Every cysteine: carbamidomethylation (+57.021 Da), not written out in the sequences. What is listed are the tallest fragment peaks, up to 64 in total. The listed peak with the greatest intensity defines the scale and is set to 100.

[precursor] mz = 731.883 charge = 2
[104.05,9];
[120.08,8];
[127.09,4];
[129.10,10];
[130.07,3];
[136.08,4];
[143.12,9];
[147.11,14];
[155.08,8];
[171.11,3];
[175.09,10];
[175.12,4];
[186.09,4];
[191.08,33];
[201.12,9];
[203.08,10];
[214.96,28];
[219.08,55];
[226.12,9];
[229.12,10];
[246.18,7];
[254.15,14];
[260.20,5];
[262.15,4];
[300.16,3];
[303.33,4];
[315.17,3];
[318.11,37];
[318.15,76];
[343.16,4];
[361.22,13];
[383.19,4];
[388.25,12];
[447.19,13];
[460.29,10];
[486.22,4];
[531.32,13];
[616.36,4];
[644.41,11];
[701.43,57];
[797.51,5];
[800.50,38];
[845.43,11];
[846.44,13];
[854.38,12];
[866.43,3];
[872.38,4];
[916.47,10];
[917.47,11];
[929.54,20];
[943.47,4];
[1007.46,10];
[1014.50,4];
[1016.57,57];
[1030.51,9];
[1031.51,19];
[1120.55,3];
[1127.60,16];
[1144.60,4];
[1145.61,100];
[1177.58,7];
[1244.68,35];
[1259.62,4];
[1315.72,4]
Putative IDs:
#1 M(+15.99)AVESDVGLAIVSR, probability 99%
PTMs: oxidation on M1 | Backbone bonds with an ion: 8 of 13 | Observed mass: 1461.751 Da
Matched peaks: 104.05 (imm. M) | 143.12 (internal AV-CO) | 155.08 (b2-CH4SO) | 171.11 (internal AV) | 175.12 (y1) | 191.08 (a2) | 201.12 (internal VE-CO) | 219.08 (b2) | 229.12 (internal VE) | 254.15 (b3-CH4SO) | 262.15 (y2) | 300.16 (internal AVE) | 318.15 (b3) | 361.22 (y3) | 383.19 (b4-CH4SO) | 447.19 (b4) | 929.54 (y9) | 1016.57 (y10) | 1127.60 (y11-H2O) | 1145.61 (y11) | 1244.68 (y12) | 1315.72 (y13)

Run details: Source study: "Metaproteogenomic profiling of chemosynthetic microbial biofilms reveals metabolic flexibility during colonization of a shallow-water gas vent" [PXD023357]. Conditions of this sample: organism: microbial mat metagenome (Epsilon- and Gammaproteobacteria); material: filamentous microbial biofilm; setting: shallow-water marine gas vent, about 3 m depth; extract: total protein, Laemmli buffer and urea, in-gel trypsin digest; method: label-free nanoLC-MS/MS, C18, Q Exactive HF, data-dependent acquisition. Proteins were cut into peptides with trypsin.